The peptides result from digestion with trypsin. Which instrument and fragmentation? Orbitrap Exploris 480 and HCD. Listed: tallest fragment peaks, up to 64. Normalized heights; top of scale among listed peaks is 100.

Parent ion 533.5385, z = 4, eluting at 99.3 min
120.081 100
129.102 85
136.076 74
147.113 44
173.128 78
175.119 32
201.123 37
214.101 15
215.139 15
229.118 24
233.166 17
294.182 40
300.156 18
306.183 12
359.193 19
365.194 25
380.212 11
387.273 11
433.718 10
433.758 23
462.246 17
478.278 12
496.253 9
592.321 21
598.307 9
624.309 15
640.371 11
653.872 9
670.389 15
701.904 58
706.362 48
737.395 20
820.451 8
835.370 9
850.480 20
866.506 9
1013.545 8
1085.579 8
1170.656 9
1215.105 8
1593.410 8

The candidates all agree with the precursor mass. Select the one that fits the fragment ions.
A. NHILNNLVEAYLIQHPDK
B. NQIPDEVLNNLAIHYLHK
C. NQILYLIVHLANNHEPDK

Choose A, NHILNNLVEAYLIQHPDK. b and y ions matched: 11 for A, 1 for B and 2 for C.

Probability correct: 99%
Peak assignments: 147.113 (y1) | 359.193 (y3) | 496.253 (y4) | 624.309 (y5) | 737.395 (y6) | 850.480 (y7) | 1013.545 (y8) | 365.194 (b3) | 478.278 (b4) | 592.321 (b5) | 706.362 (b6) | 129.102 (y1-18) | 598.307 (y10-18^2) | 300.156 (internal VEA) | 136.076 (imm Y)